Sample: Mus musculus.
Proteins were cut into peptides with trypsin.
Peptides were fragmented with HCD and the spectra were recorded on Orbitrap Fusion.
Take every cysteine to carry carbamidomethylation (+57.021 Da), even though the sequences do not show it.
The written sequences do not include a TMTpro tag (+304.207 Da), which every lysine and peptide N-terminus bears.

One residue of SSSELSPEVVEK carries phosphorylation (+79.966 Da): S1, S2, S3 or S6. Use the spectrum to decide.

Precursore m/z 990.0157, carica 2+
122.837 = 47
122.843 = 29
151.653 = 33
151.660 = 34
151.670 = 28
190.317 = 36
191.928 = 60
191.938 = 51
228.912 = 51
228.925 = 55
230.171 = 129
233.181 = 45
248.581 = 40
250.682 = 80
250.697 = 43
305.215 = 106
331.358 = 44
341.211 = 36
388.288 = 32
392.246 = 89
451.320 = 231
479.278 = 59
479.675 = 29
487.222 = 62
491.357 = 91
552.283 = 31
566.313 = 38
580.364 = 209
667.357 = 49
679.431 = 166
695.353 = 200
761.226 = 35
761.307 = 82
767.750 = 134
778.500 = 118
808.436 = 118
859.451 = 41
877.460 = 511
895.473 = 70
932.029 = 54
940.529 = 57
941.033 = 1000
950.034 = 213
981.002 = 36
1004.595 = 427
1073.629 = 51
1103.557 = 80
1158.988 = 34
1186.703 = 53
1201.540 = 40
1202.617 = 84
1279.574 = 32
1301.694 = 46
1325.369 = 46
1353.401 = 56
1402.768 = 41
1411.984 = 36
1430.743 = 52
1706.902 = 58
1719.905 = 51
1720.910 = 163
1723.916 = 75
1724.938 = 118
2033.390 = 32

b3 at 566.313, b4 at 695.353 and b5 at 808.436 will fit S6 but will not fit S3. Fits S6, not S2: b2 at 479.278, b4 at 695.353 and b5 at 808.436. Localization to S6 is in line with b1 at 392.246, b4 at 695.353 and b5 at 808.436; localization to S1 is not. Site = S6; peptide = SSSELS(ph)PEVVEK.

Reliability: near certain, 99%
Explained peaks: 451.320 = y1 | 580.364 = y2 | 679.431 = y3 | 778.500 = y4 | 1004.595 = y6 | 392.246 = b1 | 479.278 = b2 | 566.313 = b3 | 695.353 = b4 | 808.436 = b5 | 1201.540 = b8 | 1186.703 = y8-H3PO4 | 1402.768 = y10-H3PO4 | 877.460 = b6-H3PO4 | 1103.557 = b8-H3PO4 | 1202.617 = b9-H3PO4 | 1301.694 = b10-H3PO4 | 1430.743 = b11-H3PO4 | 667.357 = a4 | 941.033 = p-H3PO4(2+) | 981.002 = p-H2O(2+) | 305.215 = tag ion